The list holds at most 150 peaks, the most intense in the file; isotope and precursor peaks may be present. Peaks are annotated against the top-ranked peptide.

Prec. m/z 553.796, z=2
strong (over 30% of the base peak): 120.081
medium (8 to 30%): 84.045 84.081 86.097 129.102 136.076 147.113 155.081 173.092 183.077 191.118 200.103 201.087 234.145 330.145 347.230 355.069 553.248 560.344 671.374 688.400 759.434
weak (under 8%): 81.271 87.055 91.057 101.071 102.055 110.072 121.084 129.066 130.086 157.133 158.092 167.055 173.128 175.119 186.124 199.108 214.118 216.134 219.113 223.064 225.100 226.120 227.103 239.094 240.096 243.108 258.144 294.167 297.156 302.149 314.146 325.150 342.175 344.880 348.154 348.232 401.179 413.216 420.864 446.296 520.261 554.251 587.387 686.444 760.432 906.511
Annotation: 147.11 -> y1 +K, 234.15 -> y2 +S, 347.23 -> y3 +L, 446.30 -> y4 +V, 560.34 -> y5 +N, 688.40 -> y6 +Q, 759.43 -> y7 +A, 906.51 -> y8 +F, 201.09 -> b2 +EA, 348.15 -> b3 +F, 129.10 -> y1-H2O, 130.09 -> y1-NH3, 216.13 -> y2-H2O, 671.37 -> y6-NH3, 183.08 -> b2-H2O, 330.15 -> b3-H2O, 401.18 -> b4-H2O, 102.06 -> a1, 173.09 -> a2, 186.12 -> NV-CO internal, 191.12 -> AF-CO internal, 200.10 -> AQ internal, 214.12 -> NV internal, 219.11 -> AF internal, 243.11 -> QN internal, 314.15 -> AQN internal, 342.18 -> QNV internal, 413.22 -> AQNV internal, 84.05 -> Imm-E-H2O, 84.08 -> Imm-K-NH3, 86.10 -> Imm-L/I, 87.06 -> Imm-N, 101.07 -> Imm-Q, 120.08 -> Imm-F, 121.08 -> Imm-F M+1, 348.23 -> y3 M+1, 760.43 -> y7 M+1
Plausible peptides:
- EAFAQNVLSK | secure
Modifications: none
Molecular formula: C49H79N13O16
Matched intensity: 77%
Bond coverage: 8 of 9
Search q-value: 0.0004
Protein's organism: Homo sapiens
Measured neutral mass: 1105.577 Da
Cleavage: one end was not made by the enzyme

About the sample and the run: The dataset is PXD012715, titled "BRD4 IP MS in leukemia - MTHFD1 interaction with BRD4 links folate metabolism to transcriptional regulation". This sample is of Homo sapiens origin. Protein cleavage by trypsin. Mass spectrometer: Q Exactive. Fragmentation method: HCD.